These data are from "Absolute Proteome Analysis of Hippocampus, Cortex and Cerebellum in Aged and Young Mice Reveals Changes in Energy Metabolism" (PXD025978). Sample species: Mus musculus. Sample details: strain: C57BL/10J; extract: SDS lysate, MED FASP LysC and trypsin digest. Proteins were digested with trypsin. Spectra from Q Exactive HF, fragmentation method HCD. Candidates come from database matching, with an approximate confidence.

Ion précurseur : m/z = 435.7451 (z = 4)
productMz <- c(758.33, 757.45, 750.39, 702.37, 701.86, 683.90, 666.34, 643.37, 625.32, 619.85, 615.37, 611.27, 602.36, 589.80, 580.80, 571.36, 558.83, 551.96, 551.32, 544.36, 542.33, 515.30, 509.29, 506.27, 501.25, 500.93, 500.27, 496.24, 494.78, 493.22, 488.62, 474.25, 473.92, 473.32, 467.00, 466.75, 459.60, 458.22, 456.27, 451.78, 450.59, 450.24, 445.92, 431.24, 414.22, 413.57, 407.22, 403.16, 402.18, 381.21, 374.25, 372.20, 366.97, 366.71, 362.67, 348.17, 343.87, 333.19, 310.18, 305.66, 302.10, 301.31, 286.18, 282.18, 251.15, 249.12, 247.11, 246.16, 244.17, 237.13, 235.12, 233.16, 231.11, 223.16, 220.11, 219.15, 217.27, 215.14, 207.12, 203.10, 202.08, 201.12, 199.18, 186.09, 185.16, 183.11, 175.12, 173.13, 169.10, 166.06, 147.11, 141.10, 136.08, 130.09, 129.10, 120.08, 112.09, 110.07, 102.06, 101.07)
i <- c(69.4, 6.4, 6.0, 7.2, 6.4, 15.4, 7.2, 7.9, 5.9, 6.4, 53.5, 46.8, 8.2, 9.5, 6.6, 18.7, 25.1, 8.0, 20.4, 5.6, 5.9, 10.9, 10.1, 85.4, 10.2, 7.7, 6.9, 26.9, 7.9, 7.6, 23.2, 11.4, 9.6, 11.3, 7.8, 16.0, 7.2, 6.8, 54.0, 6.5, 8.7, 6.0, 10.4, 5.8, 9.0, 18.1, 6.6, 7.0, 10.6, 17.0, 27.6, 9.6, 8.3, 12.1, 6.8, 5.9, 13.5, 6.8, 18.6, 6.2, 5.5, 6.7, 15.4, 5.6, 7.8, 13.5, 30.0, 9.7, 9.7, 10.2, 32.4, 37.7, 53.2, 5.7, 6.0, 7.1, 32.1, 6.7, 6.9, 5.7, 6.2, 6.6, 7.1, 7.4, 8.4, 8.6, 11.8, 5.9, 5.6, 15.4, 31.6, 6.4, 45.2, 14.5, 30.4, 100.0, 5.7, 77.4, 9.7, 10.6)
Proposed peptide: EFPHLVDRTTAVARK 99%
Elemental formula: C77H126N24O22
Intensity explained: 35%
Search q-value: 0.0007
Source protein: Dedicator of cytokinesis protein 1 (Dock1, Q8BUR4)
Residues: 398-412
What each peak is:
- imm(F), 120.08
- imm(H), 110.07
- y12+++, 456.27
- y11++, 615.37
- y1, 147.11
- y1-H2O, 129.10
- y3, 374.25
- y10++, 558.83
- y13+++, 488.62
- y12++, 683.90
- y1-NH3, 130.09
- a2, 249.12
- y13++++, 366.71
- y4, 473.32
- y9++, 509.29
- a1, 102.06
- b10-H2O++, 589.80
- y13++++ isotope, 366.97
- b4-H2O, 493.22
- y8++, 451.78
- b11-H2O++, 625.32
- precursor-H2O++++, 431.24
- imm(R-NH3), 112.09
- y5, 544.36